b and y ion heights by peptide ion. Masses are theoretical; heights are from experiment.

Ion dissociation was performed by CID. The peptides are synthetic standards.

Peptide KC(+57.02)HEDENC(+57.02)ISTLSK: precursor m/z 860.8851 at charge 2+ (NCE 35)
289.133   8 b2
347.229   5 y3
404.715   1 y7^2
426.192   4 b3
448.277   9 y4
457.177   2 b7^2
461.737   2 y8^2
535.309   24 y5
537.192   3 b8^2
555.234   9 b4
593.734   5 b9^2
637.250   6 b10^2
648.393   12 y6
670.261   29 b5
687.774   10 b11^2
716.822   40 y12^2
744.316   17 b12^2
787.832   53 b13^2
796.838   100 y13^2
799.304   15 b6
808.423   16 y7
913.347   5 b7
922.466   18 y8
1051.509   33 y9
1073.378   6 b8
1166.536   27 y10
1186.462   23 b9
1273.494   6 b10
1295.578   26 y11
1374.541   6 b11
1432.637   36 y12
1487.625   17 b12
1574.657   2 b13
1592.668   4 y13

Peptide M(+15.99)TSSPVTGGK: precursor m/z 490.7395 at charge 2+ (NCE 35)
147.113   2 y1
204.134   3 y2
231.140   6 y5^2
249.090   53 b2
261.156   12 y3
279.666   7 y6^2
323.182   1 y7^2
336.122   6 b3
362.203   20 y4
366.698   4 y8^2
423.154   9 b4
461.272   8 y5
520.207   1 b5
558.325   35 y6
619.276   7 b6
645.357   44 y7
720.323   4 b7
732.389   100 y8
833.436   9 y9
834.366   8 b9

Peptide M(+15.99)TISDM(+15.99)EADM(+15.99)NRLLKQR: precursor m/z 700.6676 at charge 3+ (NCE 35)
249.090   7 b2
362.174   7 b3
431.272   8 y3
537.814   13 y8^2
544.357   1 y4
564.233   2 b5
595.327   3 y9^2
630.846   6 y10^2
657.441   13 y5
768.885   18 y12^2
826.398   15 y13^2
840.311   1 b7
869.914   100 y14^2
926.456   55 y15^2
927.585   11 y7
976.980   7 y16^2
1026.375   2 b9

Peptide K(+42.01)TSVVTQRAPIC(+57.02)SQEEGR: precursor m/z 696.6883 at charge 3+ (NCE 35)
232.140   1 y2
245.616   1 y4^2
272.160   7 b2
353.162   1 y6^2
359.193   4 b3
361.183   2 y3
433.177   1 y7^2
458.261   8 b4
471.772   2 b8^2
489.719   1 y8^2
490.226   2 y4
507.291   4 b9^2
538.245   5 y9^2
555.817   4 b10^2
557.329   4 b5
612.359   4 b11^2
618.284   3 y5
651.815   4 y11^2
658.377   3 b6
705.316   3 y6
715.844   5 y12^2
766.368   36 y13^2
786.436   2 b7
799.920   2 b14^2
815.902   100 y14^2
864.441   1 b15^2
865.347   19 y7
908.952   54 y16^2
928.962   2 b16^2
942.537   2 b8
957.473   1 b17^2
959.476   4 y17^2
978.431   2 y8
1013.574   3 b9
1075.484   5 y9
1146.521   2 y10

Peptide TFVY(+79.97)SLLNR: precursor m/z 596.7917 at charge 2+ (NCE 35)
175.119   2 y1
249.123   34 b2
289.162   23 y2
348.192   12 b3
402.246   24 y3
472.734   100 y7^2
515.330   8 y4
546.268   15 y8^2
602.362   15 y5
678.253   1 b5
791.338   9 b6
845.392   67 y6
904.422   13 b7
944.460   85 y7
1018.465   5 b8